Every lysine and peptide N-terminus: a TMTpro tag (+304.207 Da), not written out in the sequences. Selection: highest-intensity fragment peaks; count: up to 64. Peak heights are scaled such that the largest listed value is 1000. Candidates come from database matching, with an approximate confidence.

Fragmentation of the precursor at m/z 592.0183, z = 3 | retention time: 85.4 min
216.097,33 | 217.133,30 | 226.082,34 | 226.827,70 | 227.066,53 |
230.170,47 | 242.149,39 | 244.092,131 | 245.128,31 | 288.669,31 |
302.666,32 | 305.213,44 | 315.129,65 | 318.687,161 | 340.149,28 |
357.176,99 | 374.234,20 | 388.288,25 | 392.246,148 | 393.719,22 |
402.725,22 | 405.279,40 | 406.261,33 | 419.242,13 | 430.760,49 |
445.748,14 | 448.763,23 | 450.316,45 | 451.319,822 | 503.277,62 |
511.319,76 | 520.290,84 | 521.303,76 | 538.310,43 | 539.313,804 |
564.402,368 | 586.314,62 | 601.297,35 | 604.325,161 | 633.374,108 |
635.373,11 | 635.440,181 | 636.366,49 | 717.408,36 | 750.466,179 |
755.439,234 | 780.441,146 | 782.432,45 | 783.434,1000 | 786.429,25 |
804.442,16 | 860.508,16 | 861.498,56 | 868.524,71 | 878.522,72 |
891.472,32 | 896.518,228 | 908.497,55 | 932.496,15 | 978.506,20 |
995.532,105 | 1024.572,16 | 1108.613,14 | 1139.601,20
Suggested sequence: SFPFIQDAIK
Confidence: 0.99
Formula: C72[13C]14H134N14[15N]4O21
Calculated monoisotopic mass: 1773.0322 Da
Explained intensity: 74%
Protein: Carbonic anhydrase (cah, Q6MKW8)
Taxon: Bdellovibrio bacteriovorus
Precursor neutral mass: 1773.033 Da
Ions assigned: 216.10 -> int QD-CO | 217.13 -> int FP-CO | 242.15 -> int IQ | 244.09 -> int QD | 245.13 -> int FP | 305.21 -> whole tag | 315.13 -> int QDA | 357.18 -> int IQD | 392.25 -> b1 | 430.76 -> y5-H2O++ | 451.32 -> y1 | 511.32 -> a2 | 521.30 -> b2-H2O | 539.31 -> b2 | 564.40 -> y2 | 601.30 -> int PFIQD | 635.44 -> y3 | 636.37 -> b3 | 750.47 -> y4 | 755.44 -> a4 | 783.43 -> b4 | 860.51 -> y5-H2O | 861.50 -> y5-NH3 | 868.52 -> a5 | 878.52 -> y5 | 896.52 -> b5 | 1024.57 -> b6 | 1139.60 -> b7

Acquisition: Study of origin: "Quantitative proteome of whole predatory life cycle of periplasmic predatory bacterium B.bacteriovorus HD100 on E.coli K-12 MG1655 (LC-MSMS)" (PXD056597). The sample under study is from Bdellovibrio bacteriovorus HD100. Sample details: strain: HD100 and K-12 MG1655; material: cell pellet; genotype: wild type; medium: Ca/HEPES buffer. Protein cleavage by trypsin. Source instrument: Orbitrap Fusion Lumos.